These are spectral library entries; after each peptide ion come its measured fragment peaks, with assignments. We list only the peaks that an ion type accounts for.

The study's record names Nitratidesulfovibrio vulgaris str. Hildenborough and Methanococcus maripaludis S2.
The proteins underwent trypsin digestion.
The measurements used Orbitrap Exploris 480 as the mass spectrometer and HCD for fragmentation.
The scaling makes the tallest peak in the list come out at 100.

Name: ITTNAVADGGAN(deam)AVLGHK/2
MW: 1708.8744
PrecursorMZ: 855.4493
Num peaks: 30
129.102 7 y1-18
215.140 8 b2
216.099 7 internal TN
284.174 5 y2
285.157 7 internal NAV
287.135 16 internal TNA
298.177 7 b3-18
341.192 18 y3
386.206 7 internal TNAV
388.183 23 internal TTNA
454.278 16 y4
483.260 7 b5-18
484.242 8 b5-17
501.268 27 b5
553.349 9 y5
582.329 6 b6-18
600.335 9 b6
624.384 31 y6
739.408 21 y7
748.380 8 y16^2
810.450 7 y8
846.927 11 prec-17^2
867.472 10 y9
924.492 45 y10
1039.520 42 y11
1092.549 8 y12-18
1110.556 100 y12
1209.627 40 y13
1280.659 12 y14
1394.704 6 y15
Estimated probability: 99%